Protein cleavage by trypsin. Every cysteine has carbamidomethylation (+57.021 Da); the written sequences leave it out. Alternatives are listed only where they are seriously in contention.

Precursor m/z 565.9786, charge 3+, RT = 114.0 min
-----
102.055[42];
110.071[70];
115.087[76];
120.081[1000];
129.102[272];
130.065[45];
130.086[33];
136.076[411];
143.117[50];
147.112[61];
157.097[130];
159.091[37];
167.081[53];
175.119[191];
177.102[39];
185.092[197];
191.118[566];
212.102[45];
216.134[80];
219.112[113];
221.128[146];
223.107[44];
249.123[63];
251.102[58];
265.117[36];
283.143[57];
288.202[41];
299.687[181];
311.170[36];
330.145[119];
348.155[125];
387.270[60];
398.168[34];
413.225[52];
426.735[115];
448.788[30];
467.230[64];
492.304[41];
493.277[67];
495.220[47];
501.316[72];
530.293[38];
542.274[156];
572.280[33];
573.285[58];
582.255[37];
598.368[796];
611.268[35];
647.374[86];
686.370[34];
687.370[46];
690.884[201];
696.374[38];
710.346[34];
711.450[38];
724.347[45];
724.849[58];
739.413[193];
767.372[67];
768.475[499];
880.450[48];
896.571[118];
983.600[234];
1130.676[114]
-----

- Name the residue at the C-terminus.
  Arginine (R)

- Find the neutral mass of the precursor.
  1694.914 Da, found by subtracting 1.00728 from the m/z and multiplying the difference by 3.

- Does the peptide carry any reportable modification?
  No, nothing to report.

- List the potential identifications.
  {"AFPSYFSKGIPNVLR": "99%"}

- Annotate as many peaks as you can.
  Imm-F 120.08 | Imm-Y 136.08 | internal PS-CO 157.10 | internal PS-H2O 167.08 | y1 175.12 | internal PS 185.09 | a2 191.12 | internal PN 212.10 | internal SK 216.13 | b2 219.11 | internal SY-CO 223.11 | internal SY 251.10 | y2 288.20 | y5++ 299.69 | internal PNV 311.17 | internal PSY-H2O 330.15 | internal PSY 348.16 | y3 387.27 | y8++ 448.79 | y9++ 492.30 | y13+++ 493.28 | internal FPSY 495.22 | y4 501.32 | internal PSYFS 582.26 | y5 598.37 | y11++ 647.37 | y12++ 690.88 | internal PSYFSK 710.35 | y6 711.45 | y13++ 739.41 | y7 768.48 | y8 896.57 | y9 983.60 | y10 1130.68